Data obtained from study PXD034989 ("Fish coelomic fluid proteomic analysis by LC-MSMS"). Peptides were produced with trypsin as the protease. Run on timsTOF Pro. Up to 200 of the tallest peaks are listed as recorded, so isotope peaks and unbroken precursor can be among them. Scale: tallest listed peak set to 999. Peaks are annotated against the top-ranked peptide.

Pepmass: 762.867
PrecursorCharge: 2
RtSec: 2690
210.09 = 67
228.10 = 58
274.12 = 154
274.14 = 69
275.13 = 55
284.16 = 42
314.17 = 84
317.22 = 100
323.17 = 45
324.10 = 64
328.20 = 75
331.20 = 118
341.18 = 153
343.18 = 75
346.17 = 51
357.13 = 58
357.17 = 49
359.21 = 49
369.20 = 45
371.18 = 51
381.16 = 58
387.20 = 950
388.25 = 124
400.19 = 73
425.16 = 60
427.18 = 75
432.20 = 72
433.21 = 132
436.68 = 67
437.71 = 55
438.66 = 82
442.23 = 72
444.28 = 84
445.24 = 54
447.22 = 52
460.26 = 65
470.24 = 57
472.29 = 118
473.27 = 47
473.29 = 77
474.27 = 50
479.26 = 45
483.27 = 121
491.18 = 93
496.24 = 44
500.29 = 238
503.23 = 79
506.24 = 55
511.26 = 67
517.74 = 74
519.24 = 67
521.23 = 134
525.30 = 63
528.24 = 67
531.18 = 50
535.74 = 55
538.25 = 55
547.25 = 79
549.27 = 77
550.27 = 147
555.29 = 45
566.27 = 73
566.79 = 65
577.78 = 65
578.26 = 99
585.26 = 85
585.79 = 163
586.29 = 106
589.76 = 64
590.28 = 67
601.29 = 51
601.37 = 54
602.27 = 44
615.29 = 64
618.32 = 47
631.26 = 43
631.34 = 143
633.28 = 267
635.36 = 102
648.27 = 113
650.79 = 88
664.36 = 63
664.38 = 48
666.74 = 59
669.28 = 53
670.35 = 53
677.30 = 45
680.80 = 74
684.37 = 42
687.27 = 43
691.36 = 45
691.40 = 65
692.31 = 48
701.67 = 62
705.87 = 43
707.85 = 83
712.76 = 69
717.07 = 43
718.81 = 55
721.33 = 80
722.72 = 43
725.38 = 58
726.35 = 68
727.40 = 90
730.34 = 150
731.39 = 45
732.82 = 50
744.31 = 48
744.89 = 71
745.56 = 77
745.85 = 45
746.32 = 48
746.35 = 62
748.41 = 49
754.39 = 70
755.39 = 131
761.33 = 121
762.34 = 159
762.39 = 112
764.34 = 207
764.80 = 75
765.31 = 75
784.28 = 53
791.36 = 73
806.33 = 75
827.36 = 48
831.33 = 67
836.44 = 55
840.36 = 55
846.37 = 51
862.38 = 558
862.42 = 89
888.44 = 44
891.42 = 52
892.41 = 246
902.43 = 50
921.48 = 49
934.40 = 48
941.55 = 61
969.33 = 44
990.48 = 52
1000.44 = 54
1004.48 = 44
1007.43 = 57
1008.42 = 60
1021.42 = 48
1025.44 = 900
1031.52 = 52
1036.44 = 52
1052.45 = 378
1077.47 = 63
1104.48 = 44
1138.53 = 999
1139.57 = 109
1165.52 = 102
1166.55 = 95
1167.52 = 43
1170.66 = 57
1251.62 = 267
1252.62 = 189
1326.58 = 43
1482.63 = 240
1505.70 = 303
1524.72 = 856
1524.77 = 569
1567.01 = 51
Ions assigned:
y3: 432.20
y4: 519.24
y5: 633.28
y7: 862.38
y8: 1025.44
y9: 1138.53
y10: 1251.62
b2: 274.12
b3: 387.20
b4: 500.29
y6-NH3: 744.31
y8-H2O: 1007.43
y8-NH3: 1008.42
a3: 359.21
precursor: 1524.72
y10 13C: 1252.62
Call: C[Carbamidomethyl]LILYTQNSPC[Carbamidomethyl]R [0.99]
Chemical formula: C64H105N19O20S2 | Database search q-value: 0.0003 | Source protein: Uncharacterized protein (A0A674EPZ0) | Position in protein: 123-134 | Measured neutral mass: 1523.719 Da | Stretches of unproven order: C1-L2, T6-Q7, P10-R12